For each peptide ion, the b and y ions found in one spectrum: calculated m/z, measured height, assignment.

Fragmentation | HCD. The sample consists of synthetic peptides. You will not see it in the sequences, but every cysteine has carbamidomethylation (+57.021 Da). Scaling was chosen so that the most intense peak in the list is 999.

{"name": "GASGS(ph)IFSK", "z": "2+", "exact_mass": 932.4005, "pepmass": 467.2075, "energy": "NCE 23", "peakList": [[129.066,440,"b2"],[147.113,160,"y1"],[216.098,130,"b3"],[234.145,180,"y2"],[273.119,20,"b4"],[381.213,160,"y3"],[403.178,839,"y7++"],[438.697,210,"y8++"],[494.297,80,"y4"],[661.296,80,"y5"],[718.317,200,"y6"],[805.349,999,"y7"]]}

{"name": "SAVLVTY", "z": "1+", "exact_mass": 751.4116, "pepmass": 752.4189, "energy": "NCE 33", "peakList": [[159.076,100,"b2"],[182.081,40,"y1"],[258.145,999,"b3"],[283.129,150,"y2"],[371.229,500,"b4"],[470.297,80,"b5"],[571.345,20,"b6"]]}

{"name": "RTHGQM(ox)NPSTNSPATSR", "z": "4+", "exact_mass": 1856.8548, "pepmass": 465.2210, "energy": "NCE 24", "peakList": [[175.119,20,"y1"],[258.156,10,"b2"],[262.151,30,"y2"],[266.148,659,"y5++"],[290.651,20,"b5++"],[309.664,100,"y6++"],[342.491,40,"b9+++"],[363.199,210,"y3"],[364.169,100,"b6++"],[395.215,40,"b3"],[417.209,10,"y8++"],[421.190,420,"b7++"],[434.236,310,"y4"],[443.198,430,"b12+++"],[460.725,480,"y9++"],[469.717,60,"b8++"],[499.228,40,"b14+++"],[513.233,210,"b9++"],[531.289,999,"y5"],[563.757,120,"b10++"],[580.295,20,"b5"],[618.321,170,"y6"],[620.778,410,"b11++"],[664.294,230,"b12++"],[727.330,20,"b6"],[732.363,80,"y7"],[833.411,50,"y8"],[841.373,60,"b7"],[842.379,30,"b16++"]]}

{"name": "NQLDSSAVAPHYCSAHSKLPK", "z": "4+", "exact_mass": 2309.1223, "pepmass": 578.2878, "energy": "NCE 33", "peakList": [[147.113,160,"y1"],[243.109,659,"b2"],[244.166,809,"y2"],[355.221,40,"y6++"],[356.193,110,"b3"],[357.250,130,"y3"],[443.224,80,"y11+++"],[475.575,280,"y12+++"],[499.254,80,"y13+++"],[532.277,60,"y14+++"],[555.956,100,"y15+++"],[572.377,80,"y5"],[584.966,80,"y16+++"],[595.803,70,"y10++"],[652.320,50,"y18+++"],[664.332,410,"y11++"],[709.436,40,"y6"],[712.859,999,"y12++"],[748.377,559,"y13++"],[797.912,330,"y14++"],[833.430,330,"y15++"],[876.946,200,"y16++"],[920.462,190,"y17++"],[977.976,130,"y18++"],[1027.535,80,"y9"],[1190.599,130,"y10"],[1327.658,40,"y11"],[1424.710,60,"y12"]]}

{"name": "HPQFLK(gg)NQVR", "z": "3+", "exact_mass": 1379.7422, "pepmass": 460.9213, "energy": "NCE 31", "peakList": [[175.119,270,"y1"],[235.119,260,"b2"],[274.187,210,"y2"],[312.169,20,"b5++"],[363.178,170,"b3"],[379.717,30,"y5++"],[402.246,330,"y3"],[433.238,20,"b6++"],[510.246,380,"b4"],[516.289,999,"y4"],[554.288,20,"b8++"],[622.349,280,"y9++"],[623.330,260,"b5"],[758.427,270,"y5"],[865.468,30,"b6"],[871.511,80,"y6"],[1018.579,70,"y7"]]}

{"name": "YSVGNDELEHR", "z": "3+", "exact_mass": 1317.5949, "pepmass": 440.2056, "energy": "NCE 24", "peakList": [[156.593,20,"y2++"],[175.119,80,"y1"],[251.103,270,"b2"],[277.656,40,"y4++"],[312.178,200,"y2"],[342.177,30,"y5++"],[399.691,50,"y6++"],[441.220,230,"y3"],[456.712,150,"y7++"],[485.223,999,"y8++"],[534.757,999,"y9++"],[554.305,200,"y4"],[578.273,839,"y10++"],[636.262,20,"b6"],[683.347,80,"y5"],[765.305,10,"b7"],[798.374,80,"y6"],[912.417,40,"y7"],[969.438,190,"y8"]]}